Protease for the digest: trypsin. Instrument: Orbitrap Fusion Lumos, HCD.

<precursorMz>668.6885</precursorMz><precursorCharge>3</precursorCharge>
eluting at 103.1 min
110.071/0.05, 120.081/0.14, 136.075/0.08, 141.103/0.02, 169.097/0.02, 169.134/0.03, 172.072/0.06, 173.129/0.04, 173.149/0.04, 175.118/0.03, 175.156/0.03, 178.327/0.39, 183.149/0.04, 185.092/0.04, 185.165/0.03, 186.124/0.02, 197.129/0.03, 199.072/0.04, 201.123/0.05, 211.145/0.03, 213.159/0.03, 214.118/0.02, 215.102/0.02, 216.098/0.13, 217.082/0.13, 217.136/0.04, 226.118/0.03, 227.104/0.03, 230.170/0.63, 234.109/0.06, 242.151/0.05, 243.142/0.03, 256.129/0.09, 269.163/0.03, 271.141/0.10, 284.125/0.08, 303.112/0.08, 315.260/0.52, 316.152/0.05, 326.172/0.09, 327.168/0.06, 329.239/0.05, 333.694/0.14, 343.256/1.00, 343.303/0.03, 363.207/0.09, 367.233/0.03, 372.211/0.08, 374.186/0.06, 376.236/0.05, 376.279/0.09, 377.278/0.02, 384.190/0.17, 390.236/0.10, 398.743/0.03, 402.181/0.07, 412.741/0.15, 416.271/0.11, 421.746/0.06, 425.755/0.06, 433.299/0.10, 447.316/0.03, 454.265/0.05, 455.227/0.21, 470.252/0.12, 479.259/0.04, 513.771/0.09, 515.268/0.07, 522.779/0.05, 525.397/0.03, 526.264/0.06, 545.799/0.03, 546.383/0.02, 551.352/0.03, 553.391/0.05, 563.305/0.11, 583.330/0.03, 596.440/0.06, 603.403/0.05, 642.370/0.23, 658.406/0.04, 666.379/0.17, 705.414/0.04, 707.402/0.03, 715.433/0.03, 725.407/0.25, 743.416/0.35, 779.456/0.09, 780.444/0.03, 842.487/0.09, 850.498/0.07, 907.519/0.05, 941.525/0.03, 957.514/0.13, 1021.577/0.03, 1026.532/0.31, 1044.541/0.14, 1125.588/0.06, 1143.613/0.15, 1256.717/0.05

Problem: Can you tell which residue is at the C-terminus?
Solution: Serine (S)

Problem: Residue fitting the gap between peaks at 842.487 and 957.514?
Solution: The gap comes to 115.027. The residue that fits is aspartate (D), residue mass 115.027.

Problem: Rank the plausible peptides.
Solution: [TMT6plex]-VSPETVDSVIMGNVLQS
How sure: 99%

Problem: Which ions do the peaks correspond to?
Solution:
mz,ion
234.11,y2
329.24,b1
416.27,b2
642.37,b4
743.42,b5
842.49,b6
957.51,b7
1044.54,b8
1143.61,b9
1256.72,b10
216.10,y2-H2O
217.08,y2-NH3
725.41,b5-H2O
1026.53,b8-H2O
1125.59,b9-H2O
271.14,int. GNV
303.11,int. MGN
316.15,int. TVD
402.18,int. MGNV
230.17,whole tag

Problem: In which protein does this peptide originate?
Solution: 3-ketoacyl-CoA thiolase, mitochondrial (ACAA2, P42765), residues 46 to 62.